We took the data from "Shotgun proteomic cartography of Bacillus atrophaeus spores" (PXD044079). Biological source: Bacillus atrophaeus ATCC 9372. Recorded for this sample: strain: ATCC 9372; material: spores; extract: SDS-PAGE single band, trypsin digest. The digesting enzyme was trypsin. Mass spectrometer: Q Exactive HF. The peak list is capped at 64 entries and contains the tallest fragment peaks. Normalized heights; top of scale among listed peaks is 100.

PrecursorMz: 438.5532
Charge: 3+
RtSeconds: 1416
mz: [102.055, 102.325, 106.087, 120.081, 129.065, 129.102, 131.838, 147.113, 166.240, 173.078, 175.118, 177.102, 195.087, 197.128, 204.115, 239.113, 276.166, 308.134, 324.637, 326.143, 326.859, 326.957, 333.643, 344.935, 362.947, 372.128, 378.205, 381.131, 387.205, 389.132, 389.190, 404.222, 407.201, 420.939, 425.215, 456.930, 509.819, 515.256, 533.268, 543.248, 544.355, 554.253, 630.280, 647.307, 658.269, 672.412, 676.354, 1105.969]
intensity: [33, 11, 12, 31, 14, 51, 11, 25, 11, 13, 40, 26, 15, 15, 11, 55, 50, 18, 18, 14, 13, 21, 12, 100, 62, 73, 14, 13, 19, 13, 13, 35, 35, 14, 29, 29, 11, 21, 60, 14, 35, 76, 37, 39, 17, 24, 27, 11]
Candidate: THSVELNEQTR
Assignment confidence: 0.99
Elemental formula: C53H88N18O21; Calculated monoisotopic mass: 1312.6371 Da; Explained intensity: 42%; Bonds covered: 9 of 10; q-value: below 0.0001; Taxon: Bacillus atrophaeus; Observed mass: 1312.638 Da; Order not fixed by the main ion series: T1-H2
Peak labels:
175.118 y(1) +R
276.166 y(2) +T
404.222 y(3) +Q
533.268 y(4) +E
647.307 y(5) +N
239.113 b(2) +TH
326.143 b(3) +S
425.215 b(4) +V
554.253 b(5) +E
387.205 y(3)-NH3
515.256 y(4)-H2O
630.280 y(5)-NH3
308.134 b(3)-H2O
407.201 b(4)-H2O
102.055 imm(E)